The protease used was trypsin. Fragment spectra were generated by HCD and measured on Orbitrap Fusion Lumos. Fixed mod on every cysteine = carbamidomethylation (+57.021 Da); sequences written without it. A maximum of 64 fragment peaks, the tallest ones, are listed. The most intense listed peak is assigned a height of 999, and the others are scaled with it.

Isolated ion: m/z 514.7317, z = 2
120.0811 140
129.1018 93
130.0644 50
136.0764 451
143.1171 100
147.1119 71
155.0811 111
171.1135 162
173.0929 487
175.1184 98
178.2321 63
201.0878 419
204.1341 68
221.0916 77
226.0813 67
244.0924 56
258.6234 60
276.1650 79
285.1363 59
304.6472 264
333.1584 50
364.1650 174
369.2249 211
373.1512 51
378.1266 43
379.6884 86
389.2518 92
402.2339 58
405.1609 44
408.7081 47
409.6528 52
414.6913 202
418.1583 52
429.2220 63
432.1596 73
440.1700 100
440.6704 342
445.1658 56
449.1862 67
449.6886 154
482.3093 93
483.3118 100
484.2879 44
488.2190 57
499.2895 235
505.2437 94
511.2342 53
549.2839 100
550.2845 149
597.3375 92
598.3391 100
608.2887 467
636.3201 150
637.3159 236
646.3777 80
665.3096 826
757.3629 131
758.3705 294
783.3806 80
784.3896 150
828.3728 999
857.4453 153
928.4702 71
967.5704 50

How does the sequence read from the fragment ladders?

The neutral mass of the precursor (m/z 514.7317, 2+) is 1027.449 Da.

We read the y series from the C-terminus, starting from water plus a proton (19.018):
y1 147.1119: +128.0941 = K
y2 204.1341: +57.0222 = G
y3 364.1650: +160.0309 = C(+57.02)
y4 511.2342: +147.0692 = F
y5 608.2887: +97.0545 = P
y6 665.3096: +57.0209 = G
y7 828.3728: +163.0632 = Y
Last y ion to whole peptide (MH+): 200.08 = possibly A + E

These singly charged ions give only part of the sequence: {200.08}YGPFCGK.

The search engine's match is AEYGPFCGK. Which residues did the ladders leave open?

Gap 200.08 -> AE (200.080)
Whole peptide: calculated 1027.443 Da, measured 1027.449.

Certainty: 0.99
Ion assignments: 147.1119 y1, 204.1341 y2, 364.1650 y3, 511.2342 y4, 608.2887 y5, 304.6472 y5^2+, 665.3096 y6, 333.1584 y6^2+, 828.3728 y7, 414.6913 y7^2+, 201.0878 b2, 129.1018 y1-H2O, 173.0929 a2, 155.0811 int GP, 221.0916 int YG, 405.1609 int PFC, 120.0811 immonium F, 136.0764 immonium Y